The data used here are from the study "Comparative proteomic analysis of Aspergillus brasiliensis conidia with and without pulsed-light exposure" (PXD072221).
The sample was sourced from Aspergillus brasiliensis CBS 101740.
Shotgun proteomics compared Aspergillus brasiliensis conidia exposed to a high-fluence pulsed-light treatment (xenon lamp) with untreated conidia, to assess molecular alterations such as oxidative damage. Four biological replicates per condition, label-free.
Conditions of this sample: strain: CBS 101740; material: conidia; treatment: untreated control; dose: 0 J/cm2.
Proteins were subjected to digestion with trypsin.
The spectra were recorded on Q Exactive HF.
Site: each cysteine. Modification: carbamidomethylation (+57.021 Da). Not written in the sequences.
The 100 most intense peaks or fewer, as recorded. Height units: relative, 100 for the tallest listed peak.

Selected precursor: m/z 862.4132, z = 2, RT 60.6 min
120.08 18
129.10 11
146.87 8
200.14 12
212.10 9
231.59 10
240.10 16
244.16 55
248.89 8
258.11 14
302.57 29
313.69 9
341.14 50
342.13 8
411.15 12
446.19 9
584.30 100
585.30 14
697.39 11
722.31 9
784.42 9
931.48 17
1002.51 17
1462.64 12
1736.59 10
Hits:
1. QETSFEAFSIPQDPK (confidence 0.99)
Modified residues: none | Elemental formula: C77H114N18O27 | Monoisotopic mass: 1722.8101 Da | Error: +1.0 ppm | Intensity explained: 78% | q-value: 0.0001 | From protein: Beta-lactamase-related domain-containing protein (ASPBRDRAFT_49174, A0A1L9U3N7) | Organism: Aspergillus brasiliensis | Residues the ladder does not order: Q1-E2, T3-S4, F5-E6, P11-D13, P14-K15
Annotated peaks: imm(F) (120.08) | y_1-H2O (129.10) | b_2-H2O (240.10) | y_2 (244.16) | b_2 (258.11) | b_3-H2O (341.14) | b_3-NH3 (342.13) | b_4 (446.19) | y_5 (584.30) | y_5 13C (585.30) | y_6 (697.39) | b_6 (722.31) | y_7 (784.42) | y_8 (931.48) | y_9 (1002.51) | b_13-H2O (1462.64)